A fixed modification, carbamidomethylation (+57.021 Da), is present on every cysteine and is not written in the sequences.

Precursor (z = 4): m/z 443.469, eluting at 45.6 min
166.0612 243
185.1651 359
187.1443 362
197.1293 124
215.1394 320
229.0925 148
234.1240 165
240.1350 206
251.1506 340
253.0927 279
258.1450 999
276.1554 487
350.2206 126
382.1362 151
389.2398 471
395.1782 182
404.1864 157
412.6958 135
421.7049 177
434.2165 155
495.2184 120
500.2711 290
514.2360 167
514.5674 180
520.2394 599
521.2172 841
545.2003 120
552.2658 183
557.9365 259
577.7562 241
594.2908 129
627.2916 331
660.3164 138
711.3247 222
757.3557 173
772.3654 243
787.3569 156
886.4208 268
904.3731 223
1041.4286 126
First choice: VIHDEYKVN(-nh3)GDELEK
Confidence: 70%
Next best: something unlisted (prob. 30%)
Annotation: 185.1651 = a2, 251.1506 = IH internal, 253.0927 = HD internal, 258.1450 = y2-H2O, 276.1554 = y2, 350.2206 = b3, 382.1362 = HDE internal, 389.2398 = y3, 434.2165 = b7-H2O 2+, 495.2184 = IHDE internal, 500.2711 = y4-H2O, 520.2394 = y13 3+, 545.2003 = HDEY internal, 557.9365 = y14 3+, 594.2908 = b5, 627.2916 = b11 2+, 711.3247 = y12 2+, 757.3557 = b6, 787.3569 = y7, 886.4208 = y8

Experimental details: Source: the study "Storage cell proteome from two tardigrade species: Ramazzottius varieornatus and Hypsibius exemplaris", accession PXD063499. The study's record names Ramazzottius varieornatus and Hypsibius exemplaris. Experimental condition: material: storage cells; treatment: starved 48 h. enzyme=trypsin. Instrument = Orbitrap Exploris 480; fragmentation = HCD.